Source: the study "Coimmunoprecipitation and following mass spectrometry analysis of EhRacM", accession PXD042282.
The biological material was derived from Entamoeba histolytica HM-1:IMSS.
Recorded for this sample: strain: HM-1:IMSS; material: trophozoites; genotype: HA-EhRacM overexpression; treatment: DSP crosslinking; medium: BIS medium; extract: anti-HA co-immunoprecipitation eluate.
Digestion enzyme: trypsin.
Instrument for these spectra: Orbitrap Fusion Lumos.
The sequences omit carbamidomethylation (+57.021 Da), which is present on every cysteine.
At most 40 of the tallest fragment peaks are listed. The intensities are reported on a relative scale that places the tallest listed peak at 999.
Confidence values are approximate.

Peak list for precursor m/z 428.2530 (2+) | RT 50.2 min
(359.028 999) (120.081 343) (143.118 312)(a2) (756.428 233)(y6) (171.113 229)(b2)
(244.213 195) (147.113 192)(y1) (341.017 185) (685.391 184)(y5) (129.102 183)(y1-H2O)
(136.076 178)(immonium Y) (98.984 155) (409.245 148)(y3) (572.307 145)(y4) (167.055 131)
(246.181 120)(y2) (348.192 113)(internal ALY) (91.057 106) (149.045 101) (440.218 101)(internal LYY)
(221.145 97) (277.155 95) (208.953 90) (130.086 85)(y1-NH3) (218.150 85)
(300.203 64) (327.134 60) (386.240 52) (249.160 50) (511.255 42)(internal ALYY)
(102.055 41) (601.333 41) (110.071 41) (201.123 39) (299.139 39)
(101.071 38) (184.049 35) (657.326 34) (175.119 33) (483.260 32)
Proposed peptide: VALYYVK (prob. 99%)
PTMs: none
Formula: C43H66N8O10
Theoretical neutral mass: 854.4902 Da
Precursor mass error: +1.5 ppm
Cleavages seen: 6 of 6
Protein: Rap/Ran GTPase activating protein, putative (EHI_139960, C4M954)
Position in protein: 1152-1158
Observed mass: 854.491 Da
Order not fixed by the main ion series: none